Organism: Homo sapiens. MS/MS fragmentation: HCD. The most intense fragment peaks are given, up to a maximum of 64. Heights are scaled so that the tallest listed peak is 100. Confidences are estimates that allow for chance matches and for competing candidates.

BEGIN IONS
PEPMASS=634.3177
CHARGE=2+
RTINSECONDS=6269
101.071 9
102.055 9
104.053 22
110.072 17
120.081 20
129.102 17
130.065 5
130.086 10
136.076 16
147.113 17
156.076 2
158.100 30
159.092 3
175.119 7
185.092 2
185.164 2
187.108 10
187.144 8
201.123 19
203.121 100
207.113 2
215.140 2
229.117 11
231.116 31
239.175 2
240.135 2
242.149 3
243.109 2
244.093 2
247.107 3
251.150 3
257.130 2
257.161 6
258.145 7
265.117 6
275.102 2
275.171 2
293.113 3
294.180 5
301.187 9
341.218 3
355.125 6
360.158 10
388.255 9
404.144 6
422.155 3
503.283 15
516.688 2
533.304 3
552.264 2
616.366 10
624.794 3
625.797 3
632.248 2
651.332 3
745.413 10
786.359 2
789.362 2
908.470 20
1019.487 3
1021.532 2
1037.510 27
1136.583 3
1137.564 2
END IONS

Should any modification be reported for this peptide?
No modifications to list.

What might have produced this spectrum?
MVEYEIDLQK - high

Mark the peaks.
m/z 147.113: y(1)
m/z 275.171: y(2)
m/z 388.255: y(3)
m/z 503.283: y(4)
m/z 616.366: y(5)
m/z 745.413: y(6)
m/z 908.470: y(7)
m/z 1037.510: y(8)
m/z 1136.583: y(9)
m/z 231.116: b(2)
m/z 360.158: b(3)
m/z 129.102: y(1)-H2O
m/z 130.086: y(1)-NH3
m/z 257.161: y(2)-H2O
m/z 258.145: y(2)-NH3
m/z 203.121: a(2)
m/z 625.797: p-NH3++
m/z 201.123: int. VE-CO
m/z 229.117: int. VE
m/z 242.149: int. LQ
m/z 265.117: int. EY-CO
m/z 275.102: int. EY-H2O
m/z 293.113: int. EY
m/z 404.144: int. EYE-H2O
m/z 422.155: int. EYE
m/z 101.071: imm(Q)
m/z 102.055: imm(E)
m/z 104.053: imm(M)
m/z 136.076: imm(Y)

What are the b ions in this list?
b2 and b3.

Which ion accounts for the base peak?
m/z 203.121 is a(2): the first 2 residues (MV), charge 1+, minus CO.

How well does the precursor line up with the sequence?
The error is +3.4 ppm, given a calculated m/z of 634.3156.

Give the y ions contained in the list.
y1, y2, y3, y4, y5, y6, y7, y8 and y9.